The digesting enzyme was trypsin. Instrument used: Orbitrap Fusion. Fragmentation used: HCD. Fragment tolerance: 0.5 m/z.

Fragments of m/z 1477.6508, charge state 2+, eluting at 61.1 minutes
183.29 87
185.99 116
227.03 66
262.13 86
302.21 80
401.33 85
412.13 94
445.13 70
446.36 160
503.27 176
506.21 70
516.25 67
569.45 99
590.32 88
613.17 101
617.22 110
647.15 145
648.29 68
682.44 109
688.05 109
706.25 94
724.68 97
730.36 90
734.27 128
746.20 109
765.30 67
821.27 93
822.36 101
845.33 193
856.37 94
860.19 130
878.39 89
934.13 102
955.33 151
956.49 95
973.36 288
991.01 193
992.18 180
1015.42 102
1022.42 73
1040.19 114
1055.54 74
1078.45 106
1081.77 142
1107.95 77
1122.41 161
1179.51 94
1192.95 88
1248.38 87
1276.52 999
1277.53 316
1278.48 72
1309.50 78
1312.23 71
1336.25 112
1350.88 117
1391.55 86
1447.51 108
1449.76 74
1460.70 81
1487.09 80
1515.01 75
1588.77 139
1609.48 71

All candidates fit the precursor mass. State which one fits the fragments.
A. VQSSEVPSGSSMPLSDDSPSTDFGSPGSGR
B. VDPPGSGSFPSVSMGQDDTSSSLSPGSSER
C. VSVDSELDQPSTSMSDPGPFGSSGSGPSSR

Candidate C.

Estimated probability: 99%
Fragment matches: 262.13 (y(2)) | 446.36 (y(4)) | 503.27 (y(5)) | 590.32 (y(6)) | 617.22 (b(6)) | 647.15 (y(7)) | 648.29 (y(7) 13C) | 730.36 (b(7)) | 734.27 (y(8)) | 821.27 (y(9)) | 845.33 (b(8)) | 878.39 (y(10)) | 955.33 (b(9)-H2O) | 956.49 (b(9)-H2O 13C) | 973.36 (b(9)) | 1055.54 (y(22)^2) | 1122.41 (y(12)) | 1179.51 (y(13)) | 1276.52 (y(14)) | 1277.53 (y(14) 13C) | 1391.55 (y(15)) | 1609.48 (y(17))